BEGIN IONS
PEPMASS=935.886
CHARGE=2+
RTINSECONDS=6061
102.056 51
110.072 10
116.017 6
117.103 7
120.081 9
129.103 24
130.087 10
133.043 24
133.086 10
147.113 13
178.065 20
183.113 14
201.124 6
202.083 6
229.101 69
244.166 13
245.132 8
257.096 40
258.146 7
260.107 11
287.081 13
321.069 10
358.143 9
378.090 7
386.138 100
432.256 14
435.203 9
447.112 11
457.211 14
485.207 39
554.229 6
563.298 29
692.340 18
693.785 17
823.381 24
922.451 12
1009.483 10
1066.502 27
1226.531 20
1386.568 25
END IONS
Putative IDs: {"C[Pyro-carbamidomethyl]IEVC[Carbamidomethyl]C[Carbamidomethyl]GSVMEMREK": 0.75}
Measured neutral mass: 1869.757 Da
Assigned peaks:
* 102.056 = imm(E)
* 116.017 = a_1
* 129.103 = y_1-H2O
* 130.087 = y_1-NH3
* 133.043 = imm(C(cam))
* 147.113 = y_1
* 229.101 = a_2
* 257.096 = b_2
* 258.146 = y_2-H2O
* 260.107 = int(VC[Carbamidomethyl])
* 321.069 = int(C[Carbamidomethyl]C[Carbamidomethyl])
* 358.143 = a_3
* 378.090 = int(C[Carbamidomethyl]C[Carbamidomethyl]G)
* 386.138 = b_3
* 432.256 = y_3
* 457.211 = a_4
* 485.207 = b_4
* 563.298 = y_4
* 692.340 = y_5
* 693.785 = y_11++
* 823.381 = y_6
* 922.451 = y_7
* 1009.483 = y_8
* 1066.502 = y_9
* 1226.531 = y_10
* 1386.568 = y_11

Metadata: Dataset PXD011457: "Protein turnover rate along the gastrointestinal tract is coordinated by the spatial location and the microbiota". Sample species: Mus musculus. Conditions of this sample: fraction: SAX fraction pH 11. Digestion of the proteins employed trypsin. Ions fragmented via HCD.